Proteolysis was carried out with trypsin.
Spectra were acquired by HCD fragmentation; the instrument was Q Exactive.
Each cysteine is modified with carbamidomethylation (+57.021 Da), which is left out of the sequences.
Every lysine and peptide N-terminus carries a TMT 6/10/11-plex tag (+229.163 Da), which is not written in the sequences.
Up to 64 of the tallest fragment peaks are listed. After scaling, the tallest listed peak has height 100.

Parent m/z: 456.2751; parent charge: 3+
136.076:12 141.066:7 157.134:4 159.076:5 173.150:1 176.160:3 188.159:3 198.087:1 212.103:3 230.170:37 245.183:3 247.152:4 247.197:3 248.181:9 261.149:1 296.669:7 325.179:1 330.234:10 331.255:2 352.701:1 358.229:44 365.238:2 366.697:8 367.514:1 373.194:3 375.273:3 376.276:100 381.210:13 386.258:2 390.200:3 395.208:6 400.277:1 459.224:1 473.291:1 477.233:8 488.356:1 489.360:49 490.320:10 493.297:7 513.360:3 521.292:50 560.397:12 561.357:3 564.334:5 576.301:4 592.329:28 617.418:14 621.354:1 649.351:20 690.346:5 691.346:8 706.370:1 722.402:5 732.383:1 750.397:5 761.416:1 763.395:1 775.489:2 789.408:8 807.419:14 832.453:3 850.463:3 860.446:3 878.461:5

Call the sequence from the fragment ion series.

The 3+ precursor at m/z 456.2751 corresponds to a neutral mass of 1365.803 Da.

y series, read from the C-terminus, starting from water plus a proton (19.018):
y1 376.276: +357.258 = K(+229.16)
y2 489.360: +113.084 = L/I
y3 560.397: +71.037 = A
y4 617.418: +57.021 = G
y6 775.489: +158.071 = a gap that fits A + S, or G + T (order open)
Between the last y ion and the whole peptide (MH+): 591.32 = a gap of unknown composition

Here is the b series, read from the N-terminus and starting from a proton (1.007):
b1 358.229: +357.222 = Q with the terminal +229.16
b2 521.292: +163.063 = Y
b3 592.329: +71.037 = A
b4 649.351: +57.022 = G
b5 750.397: +101.046 = T
b6 807.419: +57.022 = G
b7 878.461: +71.042 = A
Whole peptide (MH+, less water) minus the last b ion: 470.34 = a gap that fits K(+229.16) + L/I (order open)

Peptide: QYAGTGALK | calculated mass: 1365.802 Da. Caveat: nothing in these steps tells L from I.

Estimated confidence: 0.99
Ion assignments:
m/z 376.276: y1+
m/z 521.292: b2+
m/z 489.360: y2+
m/z 358.229: b1+
m/z 230.170: whole tag
m/z 592.329: b3+
m/z 649.351: b4+
m/z 807.419: b6+
m/z 617.418: y4+
m/z 136.076: imm(Y)
m/z 560.397: y3+
m/z 330.234: a1+
m/z 789.408: b6-H2O+
m/z 493.297: a2+
m/z 141.066: int GT-H2O
m/z 750.397: b5+
m/z 564.334: a3+
m/z 878.461: b7+
m/z 722.402: a5+
m/z 159.076: int GT
m/z 860.446: b7-H2O+
m/z 850.463: a7+
m/z 245.183: y2++
m/z 775.489: y6+
m/z 732.383: b5-H2O+
m/z 621.354: a4+